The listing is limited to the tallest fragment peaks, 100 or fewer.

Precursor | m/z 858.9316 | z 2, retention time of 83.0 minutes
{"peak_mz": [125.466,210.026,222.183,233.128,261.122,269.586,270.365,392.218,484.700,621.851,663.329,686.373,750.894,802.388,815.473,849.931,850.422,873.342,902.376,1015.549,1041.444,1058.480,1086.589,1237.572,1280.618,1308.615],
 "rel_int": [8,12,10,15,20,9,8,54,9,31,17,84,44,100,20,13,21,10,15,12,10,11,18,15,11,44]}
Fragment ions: y3+ +PYL (392.22) | y7+ (815.47) | y9+ +AE (1015.55) | y10+ +A (1086.59) | y11++ +R (621.85) | y12++ +E (686.37) | y13++ +E (750.89) | b8+ (902.38) | b9+ +R (1058.48) | b12++ +PVA (663.33) | b9-NH3+ (1041.44) | b11-NH3+ (1237.57) | b12-NH3+ (1308.62) | precursor-H2O++ (849.93) | precursor-NH3++ (850.42) | PY-CO internal (233.13) | PY internal (261.12)
Call: SEEERAAERPVAPYL (prob. 0.99)
Molecular formula: C74H117N21O26
Precursor error: +0.5 ppm
Bonds covered: 8 of 14
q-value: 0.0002

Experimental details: Species in the dataset: Leishmania tarentolae and Trypanosoma cruzi cruzi. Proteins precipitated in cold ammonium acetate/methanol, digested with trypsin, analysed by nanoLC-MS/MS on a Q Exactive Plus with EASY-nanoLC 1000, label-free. Enzyme: trypsin.